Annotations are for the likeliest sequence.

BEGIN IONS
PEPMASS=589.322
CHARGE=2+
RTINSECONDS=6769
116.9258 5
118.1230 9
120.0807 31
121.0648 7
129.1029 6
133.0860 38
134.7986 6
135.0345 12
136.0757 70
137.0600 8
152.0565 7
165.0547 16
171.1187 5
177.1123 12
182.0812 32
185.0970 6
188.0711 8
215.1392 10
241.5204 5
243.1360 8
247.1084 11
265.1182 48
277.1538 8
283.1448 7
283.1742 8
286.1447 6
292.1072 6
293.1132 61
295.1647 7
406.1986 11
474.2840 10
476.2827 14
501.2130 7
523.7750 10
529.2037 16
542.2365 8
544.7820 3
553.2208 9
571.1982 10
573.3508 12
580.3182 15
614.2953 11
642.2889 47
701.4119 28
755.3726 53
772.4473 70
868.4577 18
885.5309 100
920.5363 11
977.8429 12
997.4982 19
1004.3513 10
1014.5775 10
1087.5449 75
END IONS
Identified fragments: 136.0757 imm Y, 215.1392 internal-EL-CO, 243.1360 internal-EL, 265.1182 a2, 293.1132 b2, 406.1986 b3, 474.2840 y3, 573.3508 y4, 580.3182 parent-H2O(2+), 701.4119 y5, 772.4473 y6, 885.5309 y7, 1014.5775 y8
Best match: YELAQVLRW
Probability correct: 99%
Modifications: none
Calculated monoisotopic mass: 1176.6291 Da
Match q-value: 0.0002
Protein match: GTPase IMAP family member 1 (GIMAP1, Q8WWP7)
Position in protein: 225-233
Organism: Homo sapiens
Order taken from the database: L7-W9

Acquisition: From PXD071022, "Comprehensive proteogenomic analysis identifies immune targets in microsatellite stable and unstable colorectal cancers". In terms of species, the sample is from Homo sapiens. The samples were not digested with a protease. MS/MS acquired on Orbitrap Ascend.